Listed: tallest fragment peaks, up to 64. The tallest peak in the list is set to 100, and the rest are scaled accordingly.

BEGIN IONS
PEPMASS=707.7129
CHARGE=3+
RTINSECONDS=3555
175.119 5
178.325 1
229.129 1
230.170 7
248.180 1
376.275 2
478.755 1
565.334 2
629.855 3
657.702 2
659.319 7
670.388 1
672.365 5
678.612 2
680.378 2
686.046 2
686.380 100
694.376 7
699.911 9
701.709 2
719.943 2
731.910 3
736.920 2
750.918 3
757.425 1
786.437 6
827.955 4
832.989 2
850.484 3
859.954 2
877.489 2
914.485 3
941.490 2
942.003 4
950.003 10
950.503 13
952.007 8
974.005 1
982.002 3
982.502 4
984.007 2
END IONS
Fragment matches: 175.119: y(1), 230.170: whole tag, 565.334: b(6)^2, 629.855: b(7)^2, 659.319: b(4), 670.388: y(6)-CH4SO, 686.380: p-CH4SO^3, 694.376: b(8)^2, 699.911: y(10)-CH4SO^2, 701.709: p-H2O^3, 731.910: y(10)^2, 750.918: b(9)^2, 786.437: b(10)^2, 859.954: b(11)^2, 974.005: b(13)^2
Rank 1: [+229.1629]-GQEDLK[+229.1629]EQ[+0.9840]LAM[+15.9949]VER
Conf.: high
Runners-up: none found
Chemical formula: C84[13C]8H155N21[15N]2O31S
Explained intensity: 65%
Backbone bonds with an ion: 8 of 13
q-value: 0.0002
Observed mass: 2120.117 Da

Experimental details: Sample origin: Mus musculus. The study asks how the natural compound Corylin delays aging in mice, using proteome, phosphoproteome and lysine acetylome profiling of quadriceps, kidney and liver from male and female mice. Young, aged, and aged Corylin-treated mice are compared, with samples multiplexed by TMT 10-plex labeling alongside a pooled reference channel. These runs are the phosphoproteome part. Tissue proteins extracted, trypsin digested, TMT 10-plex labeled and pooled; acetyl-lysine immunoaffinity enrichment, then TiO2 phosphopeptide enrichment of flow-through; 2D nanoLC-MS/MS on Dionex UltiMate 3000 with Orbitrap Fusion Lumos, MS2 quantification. Sample conditions: strain: C57BL/6J; material: quadriceps muscle; extract: TiO2 phosphopeptide enrichment (acetyl-lysine flow-through); sex: female; mixed groups: young, aged, aged + Corylin, pooled reference. Digestion was done with trypsin. The instrument used was Orbitrap Fusion Lumos.